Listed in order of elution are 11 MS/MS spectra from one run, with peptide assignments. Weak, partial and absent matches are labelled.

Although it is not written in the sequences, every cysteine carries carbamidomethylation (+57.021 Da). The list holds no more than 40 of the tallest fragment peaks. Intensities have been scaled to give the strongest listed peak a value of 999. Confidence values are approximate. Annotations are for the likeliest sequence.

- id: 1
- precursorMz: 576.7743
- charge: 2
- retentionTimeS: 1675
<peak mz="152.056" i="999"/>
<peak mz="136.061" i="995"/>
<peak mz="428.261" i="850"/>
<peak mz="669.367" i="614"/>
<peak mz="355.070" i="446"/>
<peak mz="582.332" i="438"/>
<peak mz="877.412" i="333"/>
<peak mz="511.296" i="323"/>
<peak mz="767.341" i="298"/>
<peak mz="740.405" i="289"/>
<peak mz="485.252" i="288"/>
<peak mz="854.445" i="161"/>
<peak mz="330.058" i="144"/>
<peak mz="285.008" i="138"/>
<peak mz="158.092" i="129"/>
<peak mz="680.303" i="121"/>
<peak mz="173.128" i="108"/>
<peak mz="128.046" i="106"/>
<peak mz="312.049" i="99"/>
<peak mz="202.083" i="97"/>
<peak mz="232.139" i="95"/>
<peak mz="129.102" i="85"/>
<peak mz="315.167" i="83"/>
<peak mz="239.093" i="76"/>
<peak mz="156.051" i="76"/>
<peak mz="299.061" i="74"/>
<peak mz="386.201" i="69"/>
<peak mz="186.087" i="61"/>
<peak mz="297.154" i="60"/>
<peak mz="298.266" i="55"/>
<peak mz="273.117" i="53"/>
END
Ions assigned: [(232.14, "y(2) +GR"), (428.26, "y(4) +PV"), (680.30, "y(6) +AT(+79.97)"), (767.34, "y(7) +S"), (315.17, "b(3) +LSN"), (386.20, "b(4) +A"), (158.09, "y(1)-17"), (511.30, "y(5)-98"), (582.33, "y(6)-98"), (669.37, "y(7)-98"), (740.41, "y(8)-98"), (854.45, "y(9)-98"), (297.15, "b(3)-18"), (173.13, "a(2)"), (186.09, "internal NA"), (202.08, "internal SN"), (273.12, "internal SNA")]
Putative IDs:
- LSNASAT(+79.97)PVGR, 0.99
Matched intensity: 50%
Bonds covered: 5 of 10
Taxon: Homo sapiens

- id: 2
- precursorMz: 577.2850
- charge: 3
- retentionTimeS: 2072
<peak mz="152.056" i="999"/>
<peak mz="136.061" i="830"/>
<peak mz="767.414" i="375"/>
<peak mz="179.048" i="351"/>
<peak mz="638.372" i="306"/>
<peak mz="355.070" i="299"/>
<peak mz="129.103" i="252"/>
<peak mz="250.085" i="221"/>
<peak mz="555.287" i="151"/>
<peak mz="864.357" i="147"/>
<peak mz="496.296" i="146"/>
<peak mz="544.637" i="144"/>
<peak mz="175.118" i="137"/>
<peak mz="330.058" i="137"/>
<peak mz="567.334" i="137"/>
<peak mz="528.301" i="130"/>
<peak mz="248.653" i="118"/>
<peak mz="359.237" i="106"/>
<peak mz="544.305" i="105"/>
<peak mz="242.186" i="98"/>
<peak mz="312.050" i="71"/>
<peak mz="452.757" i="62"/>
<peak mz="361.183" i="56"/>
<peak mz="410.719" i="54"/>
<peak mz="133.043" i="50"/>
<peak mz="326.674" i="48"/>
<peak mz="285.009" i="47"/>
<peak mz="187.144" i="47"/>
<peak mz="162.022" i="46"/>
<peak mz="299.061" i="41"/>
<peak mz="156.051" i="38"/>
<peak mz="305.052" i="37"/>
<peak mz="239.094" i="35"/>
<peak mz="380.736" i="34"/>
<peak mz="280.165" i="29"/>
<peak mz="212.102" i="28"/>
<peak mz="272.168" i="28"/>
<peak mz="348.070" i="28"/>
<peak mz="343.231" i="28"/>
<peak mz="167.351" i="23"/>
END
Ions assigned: [(175.12, "y(1) +R"), (359.24, "y(3) +LA"), (496.30, "y(4) +H"), (248.65, "y(4)(2+)"), (567.33, "y(5) +A"), (638.37, "y(6) +A"), (767.41, "y(7) +E"), (864.36, "b(7)"), (555.29, "b(5)-98"), (326.67, "b(6)-98(2+)"), (187.14, "a(2)")]
Putative IDs:
- TLRDS(+79.97)PNVEAAHLAR, 0.90
- T(+79.97)LRDSPNVEAAHLAR, 0.05
The site of the modification is ambiguous.
Matched intensity: 29%
Bonds covered: 7 of 14
Taxon: Homo sapiens

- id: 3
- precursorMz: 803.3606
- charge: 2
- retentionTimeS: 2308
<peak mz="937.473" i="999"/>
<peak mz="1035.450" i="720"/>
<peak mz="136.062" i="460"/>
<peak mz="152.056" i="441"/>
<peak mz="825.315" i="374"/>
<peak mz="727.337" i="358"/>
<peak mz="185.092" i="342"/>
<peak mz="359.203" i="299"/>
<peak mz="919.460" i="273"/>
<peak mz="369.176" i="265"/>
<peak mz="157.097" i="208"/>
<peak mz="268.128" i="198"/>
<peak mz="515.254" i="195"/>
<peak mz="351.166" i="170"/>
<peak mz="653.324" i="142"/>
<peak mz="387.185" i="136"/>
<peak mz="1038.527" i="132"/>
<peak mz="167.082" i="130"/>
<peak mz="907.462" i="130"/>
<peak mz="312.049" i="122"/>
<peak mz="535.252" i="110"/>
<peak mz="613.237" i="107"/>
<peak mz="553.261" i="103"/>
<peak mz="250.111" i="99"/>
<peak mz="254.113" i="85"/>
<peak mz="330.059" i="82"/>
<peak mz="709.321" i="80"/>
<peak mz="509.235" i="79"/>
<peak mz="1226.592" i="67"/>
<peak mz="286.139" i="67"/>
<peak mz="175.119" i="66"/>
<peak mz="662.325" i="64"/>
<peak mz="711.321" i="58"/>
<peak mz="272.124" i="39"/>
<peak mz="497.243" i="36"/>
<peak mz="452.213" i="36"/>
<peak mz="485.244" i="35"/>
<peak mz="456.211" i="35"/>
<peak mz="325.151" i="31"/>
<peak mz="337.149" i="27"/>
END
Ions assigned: [(175.12, "y(1) +R"), (359.20, "y(3) +PS"), (613.24, "y(5) +SS(+79.97)"), (825.32, "y(7) +PD"), (1035.45, "y(9) +PL"), (711.32, "y(13)(2+)"), (185.09, "b(2) +PS"), (369.18, "b(4) +PS"), (515.25, "y(5)-98"), (727.34, "y(7)-98"), (937.47, "y(9)-98"), (1038.53, "y(10)-98"), (1226.59, "y(12)-98"), (662.33, "y(13)-98(2+)"), (167.08, "b(2)-18"), (351.17, "b(4)-18"), (452.21, "b(5)-18"), (553.26, "b(6)-18"), (157.10, "a(2)"), (254.11, "internal SPS-18"), (268.13, "internal PST-18"), (272.12, "internal SPS"), (286.14, "internal PST"), (387.19, "internal PSTT")]
Putative IDs:
- PSPSTTPLPDSS(+79.97)PSR, 0.80
- PSPSTTPLPDS(+79.97)SPSR, 0.15
The site of the modification is ambiguous.
Taxon: Homo sapiens

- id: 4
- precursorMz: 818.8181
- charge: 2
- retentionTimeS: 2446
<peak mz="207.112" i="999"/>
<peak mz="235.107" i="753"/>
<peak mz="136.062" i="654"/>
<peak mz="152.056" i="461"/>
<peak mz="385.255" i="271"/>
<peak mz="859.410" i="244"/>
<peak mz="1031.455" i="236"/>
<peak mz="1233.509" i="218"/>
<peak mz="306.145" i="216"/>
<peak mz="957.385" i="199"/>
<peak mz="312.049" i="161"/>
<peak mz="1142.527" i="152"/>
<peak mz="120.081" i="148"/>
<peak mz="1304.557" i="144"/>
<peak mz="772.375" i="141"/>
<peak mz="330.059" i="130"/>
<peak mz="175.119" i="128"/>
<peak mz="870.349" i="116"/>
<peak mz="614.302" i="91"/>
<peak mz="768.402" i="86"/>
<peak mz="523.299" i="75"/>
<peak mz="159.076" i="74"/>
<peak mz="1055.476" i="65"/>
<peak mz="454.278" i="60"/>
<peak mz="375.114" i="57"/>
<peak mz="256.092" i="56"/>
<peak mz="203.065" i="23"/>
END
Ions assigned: [(175.12, "y(1) +R"), (385.26, "y(3) +PL"), (870.35, "y(7)"), (957.39, "y(8) +S"), (235.11, "b(2) +SF"), (306.15, "b(3) +A"), (454.28, "y(4)-98"), (614.30, "y(5)-98"), (772.38, "y(7)-98"), (859.41, "y(8)-98"), (1031.46, "y(10)-98"), (1233.51, "y(12)-98"), (1304.56, "y(13)-98"), (207.11, "a(2)"), (159.08, "internal AS"), (203.07, "internal SD"), (375.11, "internal SDGD"), (120.08, "imm F")]
Putative IDs:
- SFASDGDSGTCS(+79.97)PLR, 0.99
Matched intensity: 69%
Bonds covered: 6 of 14
Taxon: Homo sapiens

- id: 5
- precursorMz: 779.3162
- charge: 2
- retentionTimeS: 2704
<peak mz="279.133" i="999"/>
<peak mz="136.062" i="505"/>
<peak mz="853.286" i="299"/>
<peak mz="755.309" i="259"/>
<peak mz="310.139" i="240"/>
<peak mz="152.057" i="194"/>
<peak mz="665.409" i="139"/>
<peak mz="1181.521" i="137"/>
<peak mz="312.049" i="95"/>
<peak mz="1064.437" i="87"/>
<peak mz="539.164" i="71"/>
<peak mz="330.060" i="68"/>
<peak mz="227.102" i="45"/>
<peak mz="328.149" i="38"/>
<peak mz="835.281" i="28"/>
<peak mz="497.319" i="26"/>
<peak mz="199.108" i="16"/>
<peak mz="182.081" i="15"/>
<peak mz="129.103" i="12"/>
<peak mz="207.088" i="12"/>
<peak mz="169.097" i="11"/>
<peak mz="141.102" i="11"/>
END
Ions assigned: [(182.08, "y(1) +Y"), (279.13, "y(2) +P"), (539.16, "b(4)"), (853.29, "b(7) +GEQ"), (207.09, "b(2)-98"), (755.31, "b(7)-98"), (835.28, "b(7)-18"), (1181.52, "b(11)-98"), (199.11, "internal PE-28"), (227.10, "internal PE"), (310.14, "internal PET-18"), (328.15, "internal PET")]
Putative IDs:
- HS(+79.97)YAGEQPETVPY, 0.90
Matched intensity: 65%
Bonds covered: 4 of 12
Taxon: Homo sapiens

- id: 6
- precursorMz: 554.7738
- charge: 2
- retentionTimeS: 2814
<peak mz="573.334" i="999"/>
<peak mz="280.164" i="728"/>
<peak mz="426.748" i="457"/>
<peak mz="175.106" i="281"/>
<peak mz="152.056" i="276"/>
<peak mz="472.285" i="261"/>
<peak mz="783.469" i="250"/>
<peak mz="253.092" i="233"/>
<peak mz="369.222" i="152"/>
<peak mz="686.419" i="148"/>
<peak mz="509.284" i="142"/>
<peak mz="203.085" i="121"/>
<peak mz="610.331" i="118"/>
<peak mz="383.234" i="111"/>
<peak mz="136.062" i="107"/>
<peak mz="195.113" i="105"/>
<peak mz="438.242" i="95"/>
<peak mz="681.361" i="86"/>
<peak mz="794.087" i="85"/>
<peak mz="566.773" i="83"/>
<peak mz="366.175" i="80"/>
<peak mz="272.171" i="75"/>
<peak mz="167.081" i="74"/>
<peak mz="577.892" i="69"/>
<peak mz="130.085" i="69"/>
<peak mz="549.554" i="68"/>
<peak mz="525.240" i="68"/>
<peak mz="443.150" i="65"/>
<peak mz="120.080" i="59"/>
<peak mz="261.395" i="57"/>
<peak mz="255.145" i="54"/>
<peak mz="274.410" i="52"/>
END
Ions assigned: [(272.17, "y(2) +PR"), (472.29, "y(4) +SL"), (573.33, "y(5) +T"), (686.42, "y(6) +L"), (783.47, "y(7) +P"), (255.15, "y(2)-17"), (383.23, "y(7)-18(2+)"), (426.75, "y(8)-98(2+)")]
Putative IDs:
- SAS(+79.97)PLTSLPR, 0.95
Matched intensity: 42%
Bonds covered: 5 of 9
Taxon: Homo sapiens

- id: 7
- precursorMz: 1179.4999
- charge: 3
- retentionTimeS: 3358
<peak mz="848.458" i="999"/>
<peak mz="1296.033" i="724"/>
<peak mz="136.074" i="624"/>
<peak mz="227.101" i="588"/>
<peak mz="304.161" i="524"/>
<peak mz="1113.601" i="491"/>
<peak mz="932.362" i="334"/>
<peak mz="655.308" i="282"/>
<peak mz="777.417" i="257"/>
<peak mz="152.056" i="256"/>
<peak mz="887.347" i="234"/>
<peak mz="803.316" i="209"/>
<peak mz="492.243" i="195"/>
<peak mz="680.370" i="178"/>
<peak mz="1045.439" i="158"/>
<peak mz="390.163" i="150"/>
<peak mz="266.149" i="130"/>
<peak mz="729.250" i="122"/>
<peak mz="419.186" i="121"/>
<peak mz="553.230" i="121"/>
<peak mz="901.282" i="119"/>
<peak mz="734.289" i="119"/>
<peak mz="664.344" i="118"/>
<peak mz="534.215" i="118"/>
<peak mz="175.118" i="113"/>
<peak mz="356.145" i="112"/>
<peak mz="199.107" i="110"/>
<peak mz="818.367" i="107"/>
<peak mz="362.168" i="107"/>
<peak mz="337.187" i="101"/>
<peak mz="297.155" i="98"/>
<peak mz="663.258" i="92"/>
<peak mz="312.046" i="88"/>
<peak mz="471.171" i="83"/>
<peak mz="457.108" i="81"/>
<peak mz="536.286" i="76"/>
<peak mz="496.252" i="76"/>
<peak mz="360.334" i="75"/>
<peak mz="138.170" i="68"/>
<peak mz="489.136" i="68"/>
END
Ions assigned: [(175.12, "y(1) +R"), (304.16, "y(2) +E"), (419.19, "y(3) +D"), (534.22, "y(4) +D"), (663.26, "y(5) +E"), (734.29, "y(6) +A"), (901.28, "y(7) +S(+79.97)"), (777.42, "b(9)"), (848.46, "b(10) +A"), (1113.60, "b(13) +PPA"), (803.32, "y(7)-98"), (932.36, "y(8)-98"), (1045.44, "y(9)-98"), (887.35, "y(15)-98(2+)"), (1296.03, "y(22)-98(2+)"), (199.11, "internal PE-28"), (227.10, "internal PE"), (266.15, "internal PAP"), (297.16, "internal PAQ"), (337.19, "internal APAP"), (356.15, "internal PEE"), (390.16, "internal PEY"), (471.17, "internal PEED"), (492.24, "internal PPAPE"), (496.25, "internal PAQAGA"), (553.23, "internal PEYY"), (655.31, "internal PPAPEY"), (729.25, "internal PEEDEE"), (136.07, "imm Y")]
Putative IDs:
- LAPAPAQAGAPPAPEYYPEEDEELES(+79.97)AEDDER, 0.90
Matched intensity: 86%
Bonds covered: 10 of 31
Taxon: Homo sapiens

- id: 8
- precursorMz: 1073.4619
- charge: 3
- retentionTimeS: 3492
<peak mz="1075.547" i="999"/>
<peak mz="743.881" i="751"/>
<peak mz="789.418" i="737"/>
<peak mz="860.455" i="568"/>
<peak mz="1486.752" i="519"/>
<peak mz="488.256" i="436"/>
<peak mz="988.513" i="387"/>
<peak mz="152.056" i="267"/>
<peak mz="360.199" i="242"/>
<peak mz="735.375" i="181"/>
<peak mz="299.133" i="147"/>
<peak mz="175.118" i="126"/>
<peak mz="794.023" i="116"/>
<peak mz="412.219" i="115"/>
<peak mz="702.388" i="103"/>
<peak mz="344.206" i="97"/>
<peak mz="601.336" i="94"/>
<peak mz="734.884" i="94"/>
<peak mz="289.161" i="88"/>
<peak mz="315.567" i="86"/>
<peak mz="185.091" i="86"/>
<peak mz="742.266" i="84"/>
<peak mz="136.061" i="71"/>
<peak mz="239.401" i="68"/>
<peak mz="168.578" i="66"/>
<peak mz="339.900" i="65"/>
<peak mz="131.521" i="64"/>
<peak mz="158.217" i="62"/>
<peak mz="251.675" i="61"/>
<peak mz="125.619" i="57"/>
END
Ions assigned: [(175.12, "y(1) +R"), (289.16, "y(2) +N"), (360.20, "y(3) +A"), (488.26, "y(4) +Q"), (601.34, "y(5) +L"), (702.39, "y(6) +T"), (789.42, "y(7) +S"), (860.46, "y(8) +A"), (988.51, "y(9) +Q"), (1075.55, "y(10) +S"), (1486.75, "y(14)"), (743.88, "y(14)(2+)"), (735.38, "y(14)-17(2+)"), (185.09, "internal PS"), (299.13, "internal PSN"), (412.22, "internal PSNL")]
Putative IDs:
- SGEDES(+79.97)QEDVLM(+15.99)DEAPSNLSQASTLQANR via the M+1 peak, 0.50
- S(+79.97)GEDESQEDVLM(+15.99)DEAPSNLSQASTLQANR via the M+1 peak, 0.40
The site of the modification is ambiguous.
Taxon: Homo sapiens

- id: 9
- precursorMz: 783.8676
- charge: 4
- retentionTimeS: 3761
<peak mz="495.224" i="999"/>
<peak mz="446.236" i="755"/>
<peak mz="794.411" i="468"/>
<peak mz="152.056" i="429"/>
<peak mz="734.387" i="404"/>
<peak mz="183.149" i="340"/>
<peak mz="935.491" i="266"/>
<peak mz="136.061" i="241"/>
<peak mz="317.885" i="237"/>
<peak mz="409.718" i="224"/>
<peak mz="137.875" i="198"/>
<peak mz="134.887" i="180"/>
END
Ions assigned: [(734.39, "y(6)")]
Putative IDs:
- DGFGLNQGAEKTDSFYHSSGGLELYGEPR via the M+1 peak, 0.60

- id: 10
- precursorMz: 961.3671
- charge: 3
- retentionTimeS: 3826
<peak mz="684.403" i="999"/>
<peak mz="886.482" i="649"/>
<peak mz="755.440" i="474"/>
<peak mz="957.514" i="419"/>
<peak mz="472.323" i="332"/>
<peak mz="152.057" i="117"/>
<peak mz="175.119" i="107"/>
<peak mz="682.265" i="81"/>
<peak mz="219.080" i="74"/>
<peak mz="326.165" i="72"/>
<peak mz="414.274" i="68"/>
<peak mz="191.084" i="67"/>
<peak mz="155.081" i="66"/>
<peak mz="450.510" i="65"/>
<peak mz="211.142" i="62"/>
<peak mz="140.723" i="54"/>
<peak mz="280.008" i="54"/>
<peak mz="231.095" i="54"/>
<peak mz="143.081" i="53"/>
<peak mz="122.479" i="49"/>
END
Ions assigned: [(175.12, "y(1) +R"), (472.32, "y(4) +ILA"), (684.40, "y(6) +PD"), (755.44, "y(7) +A"), (886.48, "y(8) +M"), (957.51, "y(9) +A"), (219.08, "b(2) +SM"), (191.08, "a(2)"), (231.10, "internal TE")]
Putative IDs:
- SMMGDDEDACS(+79.97)DTEATEAMAPDILAR, 0.35
- SMMGDDEDACSDTEAT(+79.97)EAMAPDILAR, 0.25
- SMMGDDEDACSDT(+79.97)EATEAMAPDILAR, 0.20
- S(+79.97)MMGDDEDACSDTEATEAMAPDILAR, 0.10
The site of the modification is ambiguous.
Taxon: Homo sapiens

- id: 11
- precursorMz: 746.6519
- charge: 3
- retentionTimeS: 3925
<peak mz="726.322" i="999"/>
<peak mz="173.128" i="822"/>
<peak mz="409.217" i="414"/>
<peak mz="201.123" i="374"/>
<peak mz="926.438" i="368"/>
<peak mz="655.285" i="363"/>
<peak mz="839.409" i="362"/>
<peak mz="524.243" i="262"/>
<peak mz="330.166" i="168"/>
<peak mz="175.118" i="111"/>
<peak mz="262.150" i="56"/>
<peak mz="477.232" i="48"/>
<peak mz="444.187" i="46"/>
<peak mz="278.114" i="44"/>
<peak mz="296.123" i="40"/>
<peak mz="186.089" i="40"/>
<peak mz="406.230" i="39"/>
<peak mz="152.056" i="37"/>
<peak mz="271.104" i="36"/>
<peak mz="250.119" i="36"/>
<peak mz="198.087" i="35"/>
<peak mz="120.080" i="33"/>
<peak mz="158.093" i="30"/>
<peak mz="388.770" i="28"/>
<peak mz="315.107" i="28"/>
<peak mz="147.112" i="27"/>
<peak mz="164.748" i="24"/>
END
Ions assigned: [(175.12, "y(1) +R"), (262.15, "y(2) +S"), (409.22, "y(3) +F"), (524.24, "y(4) +D"), (655.29, "y(5) +M"), (726.32, "y(6) +A"), (839.41, "y(7) +L"), (926.44, "y(8) +S"), (201.12, "b(2) +SI"), (330.17, "b(3) +E"), (477.23, "b(4) +F"), (158.09, "y(1)-17"), (173.13, "a(2)"), (186.09, "internal GQ"), (120.08, "imm F")]
Putative IDs:
- SIEFGQES(+79.97)PEQSLAMDFSR, 0.99
Matched intensity: 91%
Bonds covered: 11 of 18
Taxon: Homo sapiens

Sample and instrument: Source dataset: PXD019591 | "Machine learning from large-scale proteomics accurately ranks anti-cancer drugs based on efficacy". Sample species: Homo sapiens. Sample conditions: material: cancer cell line. Protease: trypsin. Analysis was carried out on Q Exactive Plus.